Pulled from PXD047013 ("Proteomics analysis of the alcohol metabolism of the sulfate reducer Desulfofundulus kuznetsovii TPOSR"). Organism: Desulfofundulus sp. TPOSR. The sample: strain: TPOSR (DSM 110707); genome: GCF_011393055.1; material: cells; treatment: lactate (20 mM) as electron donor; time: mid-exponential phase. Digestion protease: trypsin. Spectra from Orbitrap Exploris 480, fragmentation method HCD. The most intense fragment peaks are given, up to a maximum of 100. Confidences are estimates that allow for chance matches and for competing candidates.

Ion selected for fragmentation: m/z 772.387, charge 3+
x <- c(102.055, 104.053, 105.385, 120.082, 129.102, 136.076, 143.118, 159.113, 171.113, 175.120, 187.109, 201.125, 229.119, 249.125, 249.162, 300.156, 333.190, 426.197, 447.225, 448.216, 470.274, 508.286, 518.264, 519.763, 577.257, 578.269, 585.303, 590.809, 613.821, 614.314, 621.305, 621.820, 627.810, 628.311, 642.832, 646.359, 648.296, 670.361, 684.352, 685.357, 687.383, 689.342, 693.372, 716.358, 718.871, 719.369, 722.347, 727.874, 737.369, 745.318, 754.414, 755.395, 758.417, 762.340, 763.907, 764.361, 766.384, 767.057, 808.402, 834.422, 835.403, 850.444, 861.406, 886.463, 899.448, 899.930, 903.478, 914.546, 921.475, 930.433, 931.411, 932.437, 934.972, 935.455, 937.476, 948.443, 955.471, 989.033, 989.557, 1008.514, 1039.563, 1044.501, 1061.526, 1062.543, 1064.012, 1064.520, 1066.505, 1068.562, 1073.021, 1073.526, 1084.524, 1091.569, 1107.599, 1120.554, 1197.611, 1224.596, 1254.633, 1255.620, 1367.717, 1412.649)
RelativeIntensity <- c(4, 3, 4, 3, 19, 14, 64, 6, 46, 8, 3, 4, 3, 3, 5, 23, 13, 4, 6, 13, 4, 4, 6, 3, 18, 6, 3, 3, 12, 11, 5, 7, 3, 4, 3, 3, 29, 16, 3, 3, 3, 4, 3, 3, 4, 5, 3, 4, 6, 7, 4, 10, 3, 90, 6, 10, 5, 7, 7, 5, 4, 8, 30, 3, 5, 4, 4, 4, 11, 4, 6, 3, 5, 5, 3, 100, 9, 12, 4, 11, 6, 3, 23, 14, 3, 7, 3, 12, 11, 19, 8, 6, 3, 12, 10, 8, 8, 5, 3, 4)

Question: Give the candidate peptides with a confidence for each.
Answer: {"AVEFAKKEGMYISVNAEDASR": "very strong, 99%"}

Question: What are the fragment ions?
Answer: 948.443 y9; 762.340 y7; 143.118 a2; 171.113 b2; 861.406 y8; 648.296 y6; 1061.526 y10; 300.156 b3; 1073.526 y19++ isotope; 577.257 y5; 136.076 Y immonium; 448.216 y4; 333.190 y3; 1073.021 y19++; 1008.514 y18++; 175.120 y1; 1224.596 y11; 1254.633 b11; 1064.520 y19-NH3++; 745.318 y7-NH3; 931.411 y9-NH3; 447.225 b4; 518.264 b5; 159.113 int(SV-CO); 1091.569 b10; 834.422 b15++; 934.972 y17++; 766.384 parent-H2O+++; 719.369 b13-NH3++; 899.448 y16++; 102.055 E immonium; 727.874 b13++; 1412.649 y13; 930.433 y9-H2O; 835.403 y15++; 718.871 b13-H2O++; 628.311 b11++ isotope; 201.125 int(IS); 684.352 b12++; 229.119 int(VE); 187.109 int(SV); 646.359 b6; 1367.717 b12; 1064.012 y19-H2O++; 120.082 F immonium; 627.810 b11++; 886.463 b8-NH3; 1044.501 y10-NH3; 104.053 M immonium

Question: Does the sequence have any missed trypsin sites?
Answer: 2, located after K6 and K7.

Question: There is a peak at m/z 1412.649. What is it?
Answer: It is y13 at m/z 1412.649: the last 13 residues (GMYISVNAEDASR), charge 1+.

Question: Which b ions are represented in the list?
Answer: b2, b3, b4, b5, b6, b10, b11, b12, b13 and b15.